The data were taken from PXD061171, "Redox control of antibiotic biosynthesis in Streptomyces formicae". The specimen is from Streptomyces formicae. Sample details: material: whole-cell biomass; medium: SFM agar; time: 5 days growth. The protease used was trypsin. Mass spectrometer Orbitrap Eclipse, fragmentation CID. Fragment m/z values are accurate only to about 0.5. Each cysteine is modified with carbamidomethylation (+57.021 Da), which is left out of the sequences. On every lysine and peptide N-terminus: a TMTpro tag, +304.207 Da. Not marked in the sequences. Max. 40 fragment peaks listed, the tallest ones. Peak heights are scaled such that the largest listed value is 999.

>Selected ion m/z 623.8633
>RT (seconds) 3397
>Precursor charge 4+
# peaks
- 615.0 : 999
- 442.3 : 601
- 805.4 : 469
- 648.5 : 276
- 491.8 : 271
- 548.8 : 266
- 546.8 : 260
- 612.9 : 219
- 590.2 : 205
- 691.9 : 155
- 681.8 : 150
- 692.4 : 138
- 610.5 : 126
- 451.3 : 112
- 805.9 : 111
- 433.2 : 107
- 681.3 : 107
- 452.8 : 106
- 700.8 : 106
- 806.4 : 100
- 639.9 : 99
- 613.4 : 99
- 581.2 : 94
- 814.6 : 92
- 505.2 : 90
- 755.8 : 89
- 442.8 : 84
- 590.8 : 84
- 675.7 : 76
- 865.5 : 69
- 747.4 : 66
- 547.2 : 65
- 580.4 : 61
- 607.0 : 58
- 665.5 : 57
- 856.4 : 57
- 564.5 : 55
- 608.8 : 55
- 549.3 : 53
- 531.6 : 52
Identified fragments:
451.3 y1
442.3 y2^2
612.9 y5^2
691.9 y7^2
814.6 y10^2
665.5 b3
505.2 b7^2
805.4 b13^2
Peptide call: LCSVTGSTSAQNVKK - 99%
PTMs: only the fixed ones
Formula: C88[13C]21H189N23[15N]6O33S
Error: -0.4 ppm
Matched intensity: 28%
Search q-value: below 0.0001
Taxon: Streptomyces formicae
Order taken from the database: L1-S3, V4-T5, G6-S7, S9-A10, Q11-V13